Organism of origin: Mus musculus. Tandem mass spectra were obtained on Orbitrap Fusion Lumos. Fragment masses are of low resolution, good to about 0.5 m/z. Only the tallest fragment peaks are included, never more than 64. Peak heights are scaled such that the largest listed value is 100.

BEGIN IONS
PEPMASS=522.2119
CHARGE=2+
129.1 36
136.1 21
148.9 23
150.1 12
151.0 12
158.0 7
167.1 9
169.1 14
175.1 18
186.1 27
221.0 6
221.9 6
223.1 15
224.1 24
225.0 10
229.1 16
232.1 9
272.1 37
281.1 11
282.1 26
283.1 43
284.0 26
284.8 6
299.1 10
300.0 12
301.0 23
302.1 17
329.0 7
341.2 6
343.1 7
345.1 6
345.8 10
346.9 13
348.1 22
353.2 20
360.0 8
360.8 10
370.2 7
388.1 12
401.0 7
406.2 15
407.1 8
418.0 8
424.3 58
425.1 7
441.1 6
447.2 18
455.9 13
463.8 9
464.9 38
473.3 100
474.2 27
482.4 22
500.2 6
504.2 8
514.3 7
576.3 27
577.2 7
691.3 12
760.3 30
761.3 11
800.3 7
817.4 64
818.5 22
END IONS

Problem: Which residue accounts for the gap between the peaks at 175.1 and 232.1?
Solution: A residue mass of 57.0, that of glycine (G), matches the observed gap of 57.0.

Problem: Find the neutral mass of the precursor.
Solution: (m/z − 1.00728) × 2 = 1042.409 Da.

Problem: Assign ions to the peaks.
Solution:
| m/z | ion |
|---|---|
| 175.1 | y1 +R |
| 232.1 | y2 +G |
| 447.2 | y4 +SQ |
| 224.1 | y4^2 |
| 576.3 | y5 +E |
| 691.3 | y6 +D |
| 186.1 | b2 +KG |
| 353.2 | b3 +S[Phospho] |
| 760.3 | y7-98 |
| 817.4 | y8-98 |
| 169.1 | b2-17 |
| 370.2 | b4-98 |
| 473.3 | parent-98^2 |
| 577.2 | y5 M+1 |
| 761.3 | y7-98 M+1 |
| 818.5 | y8-98 M+1 |

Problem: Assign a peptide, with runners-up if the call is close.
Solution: KGS[Phospho]DESQGR, near certain